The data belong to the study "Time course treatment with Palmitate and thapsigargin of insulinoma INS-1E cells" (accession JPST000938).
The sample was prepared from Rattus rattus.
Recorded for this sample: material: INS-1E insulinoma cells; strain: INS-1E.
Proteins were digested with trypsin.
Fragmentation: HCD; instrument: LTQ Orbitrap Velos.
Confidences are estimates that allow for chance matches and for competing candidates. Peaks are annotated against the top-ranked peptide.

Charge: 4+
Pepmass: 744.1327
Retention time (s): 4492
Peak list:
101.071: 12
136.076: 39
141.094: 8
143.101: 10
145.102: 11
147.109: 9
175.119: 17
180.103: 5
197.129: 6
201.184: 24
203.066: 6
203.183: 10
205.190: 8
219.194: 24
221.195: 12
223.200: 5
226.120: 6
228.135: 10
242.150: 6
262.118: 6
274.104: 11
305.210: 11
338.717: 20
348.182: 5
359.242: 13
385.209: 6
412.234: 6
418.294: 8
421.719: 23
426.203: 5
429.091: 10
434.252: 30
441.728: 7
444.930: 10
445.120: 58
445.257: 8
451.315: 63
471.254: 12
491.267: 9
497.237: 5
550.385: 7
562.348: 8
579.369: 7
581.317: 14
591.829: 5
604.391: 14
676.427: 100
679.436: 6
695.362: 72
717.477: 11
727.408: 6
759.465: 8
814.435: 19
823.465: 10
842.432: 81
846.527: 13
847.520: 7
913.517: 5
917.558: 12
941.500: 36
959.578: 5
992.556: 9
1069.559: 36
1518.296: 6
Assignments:
m/z 451.315: y1
m/z 579.369: y2
m/z 676.427: y3
m/z 338.717: y3++
m/z 823.465: y4
m/z 412.234: y4++
m/z 434.252: b1
m/z 581.317: b2
m/z 695.362: b3
m/z 842.432: b4
m/z 941.500: b5
m/z 1069.559: b6
m/z 562.348: y2-NH3
m/z 759.465: y4-CH4SO
m/z 959.578: y6-CH4SO
m/z 814.435: a4
m/z 203.066: internal SD
m/z 226.120: internal PQ
m/z 228.135: internal VQ
m/z 242.150: internal QL
m/z 262.118: internal FN
m/z 274.104: internal SDA
m/z 101.071: imm. Q
m/z 136.076: imm. Y
m/z 305.210: cleaved tag
Ranked matches:
1. (itraq8)-EFNFVQLSDAYSTGSSLM(ox)PQK(itraq8), probability 99%
Chemical formula: C118[13C]14H205N31[15N]2O42S | Calculated mass: 2972.5051 Da | Precursor mass error: -1.1 ppm | Matched intensity: 59% | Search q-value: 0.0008 | Protein match: Argininosuccinate lyase (Asl, P20673) | Precursor neutral mass: 2972.502 Da